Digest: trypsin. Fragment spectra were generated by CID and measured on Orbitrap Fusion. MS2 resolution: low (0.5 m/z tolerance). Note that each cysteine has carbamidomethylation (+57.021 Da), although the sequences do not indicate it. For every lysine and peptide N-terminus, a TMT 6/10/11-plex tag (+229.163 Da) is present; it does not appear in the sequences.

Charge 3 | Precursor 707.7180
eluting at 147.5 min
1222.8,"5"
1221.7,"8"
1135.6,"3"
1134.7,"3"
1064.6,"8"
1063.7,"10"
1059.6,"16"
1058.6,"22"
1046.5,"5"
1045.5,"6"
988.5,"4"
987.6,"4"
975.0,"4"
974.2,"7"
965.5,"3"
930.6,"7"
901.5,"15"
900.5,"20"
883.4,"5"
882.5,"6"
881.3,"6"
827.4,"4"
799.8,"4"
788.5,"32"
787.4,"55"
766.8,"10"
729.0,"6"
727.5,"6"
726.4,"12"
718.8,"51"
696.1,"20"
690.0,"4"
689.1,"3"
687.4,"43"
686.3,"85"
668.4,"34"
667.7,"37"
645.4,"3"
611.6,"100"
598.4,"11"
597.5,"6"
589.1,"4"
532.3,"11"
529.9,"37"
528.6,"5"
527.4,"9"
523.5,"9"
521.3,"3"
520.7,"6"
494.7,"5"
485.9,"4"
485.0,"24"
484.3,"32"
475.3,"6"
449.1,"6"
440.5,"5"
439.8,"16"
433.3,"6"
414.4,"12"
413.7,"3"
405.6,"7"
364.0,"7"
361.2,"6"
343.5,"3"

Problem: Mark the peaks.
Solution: 361.2 y2 +WR | 686.3 y5 +PDL | 787.4 y6 +T | 900.5 y7 +L | 1063.7 y8 +Y | 532.3 y8^2 | 1134.7 y9 +A | 414.4 b2 +LA | 527.4 b3 +L | 598.4 b4 +A | 726.4 b5 +Q | 827.4 b6 +T | 987.6 b7 +C | 1058.6 b8 +A | 529.9 b8^2 | 1221.7 b9 +Y | 611.6 b9^2 | 667.7 b10^2 +L | 718.8 b11^2 +T | 766.8 b12^2 +P | 974.2 b15^2 +DLW | 882.5 y7-H2O | 523.5 y8-H2O^2 | 687.4 y5 13C | 727.5 b5 13C | 788.5 y6 13C | 1059.6 b8 13C | 1064.6 y8 13C | 1135.6 y9 13C | 1222.8 b9 13C

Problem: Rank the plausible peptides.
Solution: LALAQTCAYLTPDLWR
Estimated probability: 99%

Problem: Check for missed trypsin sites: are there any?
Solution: None present.

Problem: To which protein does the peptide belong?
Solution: Small ribosomal subunit protein uS5 (PAPYR_3438, A0ABQ9YN29), residues 233 to 248.

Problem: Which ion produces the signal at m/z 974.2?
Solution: At m/z 974.2: b15^2, corresponding to the first 15 residues (LALAQTCAYLTPDLW), charge 2+.

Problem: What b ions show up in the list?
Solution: b2, b3, b4, b5, b6, b7, b8, b9, b10, b11, b12 and b15.